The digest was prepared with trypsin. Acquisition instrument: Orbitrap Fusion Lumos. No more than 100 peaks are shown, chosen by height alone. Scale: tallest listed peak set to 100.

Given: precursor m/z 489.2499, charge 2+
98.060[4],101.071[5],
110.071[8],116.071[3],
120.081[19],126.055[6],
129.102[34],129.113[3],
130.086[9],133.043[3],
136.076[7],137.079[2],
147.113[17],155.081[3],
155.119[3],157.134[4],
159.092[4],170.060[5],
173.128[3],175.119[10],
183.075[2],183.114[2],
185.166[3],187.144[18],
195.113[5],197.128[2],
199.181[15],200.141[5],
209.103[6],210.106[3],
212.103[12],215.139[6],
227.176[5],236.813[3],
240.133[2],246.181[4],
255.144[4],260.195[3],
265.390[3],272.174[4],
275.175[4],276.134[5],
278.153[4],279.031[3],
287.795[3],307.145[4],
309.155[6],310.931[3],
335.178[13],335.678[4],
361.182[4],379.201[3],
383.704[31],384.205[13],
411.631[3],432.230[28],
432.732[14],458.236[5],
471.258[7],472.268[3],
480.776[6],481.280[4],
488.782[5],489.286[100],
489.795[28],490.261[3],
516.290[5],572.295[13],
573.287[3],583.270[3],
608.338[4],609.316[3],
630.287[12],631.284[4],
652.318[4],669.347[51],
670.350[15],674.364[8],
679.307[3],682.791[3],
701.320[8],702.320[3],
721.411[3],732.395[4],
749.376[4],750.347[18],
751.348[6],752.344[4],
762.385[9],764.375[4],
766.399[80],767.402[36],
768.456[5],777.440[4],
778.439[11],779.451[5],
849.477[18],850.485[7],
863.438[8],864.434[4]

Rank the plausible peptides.
GGPPPPNWR, 0.99

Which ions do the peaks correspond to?
175.119 [y1 +R]; 572.295 [y4 +PNW]; 669.347 [y5 +P]; 335.178 [y5(2+)]; 766.399 [y6 +P]; 383.704 [y6(2+)]; 432.230 [y7(2+) +P]; 212.103 [b3 +GGP]; 309.155 [b4 +P]; 652.318 [y5-NH3]; 749.376 [y6-NH3]; 129.113 [Imm-R]; 159.092 [Imm-W]; 335.678 [y5(2+) isotope]; 384.205 [y6(2+) isotope]; 432.732 [y7(2+) isotope]; 670.350 [y5 isotope]; 767.402 [y6 isotope]

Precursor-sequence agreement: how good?
By calculation the m/z is 489.2512, which means an error of -2.7 ppm.

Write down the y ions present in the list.
y1, y4, y5, y6 and y7.

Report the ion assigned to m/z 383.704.
m/z 383.704 is identified as y6(2+), representing the last 6 residues (PPPNWR), charge 2+.

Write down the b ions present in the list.
b3 and b4.